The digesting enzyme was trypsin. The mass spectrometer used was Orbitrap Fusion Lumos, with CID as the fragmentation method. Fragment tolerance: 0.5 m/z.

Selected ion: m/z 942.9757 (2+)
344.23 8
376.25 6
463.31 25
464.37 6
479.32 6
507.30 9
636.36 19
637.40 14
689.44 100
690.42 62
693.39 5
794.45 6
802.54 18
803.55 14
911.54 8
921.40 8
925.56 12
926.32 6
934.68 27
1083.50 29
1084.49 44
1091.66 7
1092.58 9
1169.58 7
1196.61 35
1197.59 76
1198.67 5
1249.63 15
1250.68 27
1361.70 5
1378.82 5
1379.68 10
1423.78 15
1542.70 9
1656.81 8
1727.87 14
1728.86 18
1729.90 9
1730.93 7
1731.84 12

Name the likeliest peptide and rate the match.
[TMT6plex]-NYEGTC[Carbamidomethyl]EIPESK[TMT6plex], 0.99

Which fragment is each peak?
y1 (376.25); y2 (463.31); y4 (689.44); y5 (802.54); y7 (1091.66); y9 (1249.63); y10 (1378.82); b1 (344.23); b2 (507.30); b3 (636.36); b4 (693.39); b5 (794.45); b7 (1083.50); b8 (1196.61); y10-NH3 (1361.70); a2 (479.32); y2 13C (464.37)

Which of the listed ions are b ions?
b1, b2, b3, b4, b5, b7 and b8.